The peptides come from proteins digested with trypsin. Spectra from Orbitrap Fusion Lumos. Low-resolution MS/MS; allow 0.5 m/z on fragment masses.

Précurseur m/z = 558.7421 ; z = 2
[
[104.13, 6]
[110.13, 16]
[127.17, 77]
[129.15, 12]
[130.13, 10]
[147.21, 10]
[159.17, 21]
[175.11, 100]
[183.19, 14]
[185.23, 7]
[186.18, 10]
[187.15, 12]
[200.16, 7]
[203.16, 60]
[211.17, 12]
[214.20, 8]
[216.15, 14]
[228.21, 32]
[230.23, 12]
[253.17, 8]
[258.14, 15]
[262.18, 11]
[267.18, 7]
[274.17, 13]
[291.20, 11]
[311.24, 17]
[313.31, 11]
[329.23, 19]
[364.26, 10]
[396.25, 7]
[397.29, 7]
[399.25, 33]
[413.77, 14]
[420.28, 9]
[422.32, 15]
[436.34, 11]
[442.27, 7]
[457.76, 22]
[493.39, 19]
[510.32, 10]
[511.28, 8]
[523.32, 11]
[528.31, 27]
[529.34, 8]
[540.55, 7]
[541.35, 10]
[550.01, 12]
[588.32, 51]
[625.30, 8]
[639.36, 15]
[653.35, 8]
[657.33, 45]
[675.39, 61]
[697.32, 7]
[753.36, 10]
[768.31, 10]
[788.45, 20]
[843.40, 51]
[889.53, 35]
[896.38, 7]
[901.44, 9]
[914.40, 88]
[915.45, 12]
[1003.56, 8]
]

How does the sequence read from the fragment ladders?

Precursor m/z 558.7421, charge 2+, neutral mass 1115.470 Da.

We read the y series from the C-terminus, starting from water plus a proton (19.018):
y1 147.21: +128.19 = K/Q
y2 262.18: +114.97 = D
y3 399.25: +137.07 = H
y4 528.31: +129.06 = E
y5 657.33: +129.02 = E
y6 843.40: +186.07 = W
y7 914.40: +71.00 = A
How far from the last y ion to MH+? 202.08 = a gap that fits A + M, or D + S, or T + T (order open)

b series, N-terminal end first, starting from the mass of a proton (1.007):
b2 203.16: +202.15 = a gap that fits A + M, or D + S, or T + T (order open)
b3 274.17: +71.01 = A

Sequence with mass gaps: [gap 202.15]AWEEHD(K/Q).

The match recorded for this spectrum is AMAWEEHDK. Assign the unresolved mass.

202.15 Da is AM, whose residues add up to 202.078.
Peptide mass: 1115.471 Da (calculated).

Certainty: confident, 99%
Explained peaks:
- 104.13: M immonium
- 110.13: H immonium
- 129.15: y1-H2O+
- 147.21: y1+
- 159.17: W immonium
- 175.11: a2+
- 185.23: b2-H2O+
- 203.16: b2+
- 262.18: y2+
- 274.17: b3+
- 329.23: y5++
- 399.25: y3+
- 422.32: y6++
- 442.27: b4-H2O+
- 457.76: y7++
- 510.32: y4-H2O+
- 523.32: y8++
- 528.31: y4+
- 529.34: y4+ isotope
- 550.01: p-H2O++
- 657.33: y5+
- 843.40: y6+
- 896.38: y7-H2O+
- 914.40: y7+
- 915.45: y7+ isotope